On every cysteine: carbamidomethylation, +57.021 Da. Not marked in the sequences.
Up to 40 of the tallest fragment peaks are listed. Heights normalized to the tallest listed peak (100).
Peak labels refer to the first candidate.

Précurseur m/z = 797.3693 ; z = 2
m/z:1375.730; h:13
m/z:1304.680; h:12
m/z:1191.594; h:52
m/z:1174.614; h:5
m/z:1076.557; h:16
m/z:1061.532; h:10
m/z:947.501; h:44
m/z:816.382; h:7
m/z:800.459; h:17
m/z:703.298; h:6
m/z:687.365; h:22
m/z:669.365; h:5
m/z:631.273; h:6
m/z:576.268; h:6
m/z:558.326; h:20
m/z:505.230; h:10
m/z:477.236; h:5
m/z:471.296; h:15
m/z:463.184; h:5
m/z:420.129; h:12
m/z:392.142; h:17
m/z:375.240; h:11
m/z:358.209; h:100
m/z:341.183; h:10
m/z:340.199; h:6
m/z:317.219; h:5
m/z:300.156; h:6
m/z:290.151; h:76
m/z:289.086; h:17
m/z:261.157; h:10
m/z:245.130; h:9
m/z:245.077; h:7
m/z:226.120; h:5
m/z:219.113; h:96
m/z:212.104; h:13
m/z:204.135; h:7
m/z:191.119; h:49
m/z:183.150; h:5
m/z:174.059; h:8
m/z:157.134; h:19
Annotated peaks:
204.135: y2 +GK
317.219: y3 +I
1061.532: y9
1174.614: y10 +L
174.059: b1 +[Acetyl]-M
289.086: b2 +D
420.129: b3 +M
ID: [Acetyl]-MDMLNPQFEEIGK (0.90)
Elemental formula: C69H108N16O23S2
Calculated mass: 1592.7215 Da
Error: +1.6 ppm
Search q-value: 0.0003
Stretches of unproven order: N5-E10, G12-K13

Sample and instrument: Sample conditions: organism: Plasmodium falciparum; strain: NF54; extract: streptavidin pull-down of biotinylated proteins; method: nanoLC-MS/MS Orbitrap Exploris 480 DDA positive mode. The protease here was trypsin. Note that fragmentation was by HCD.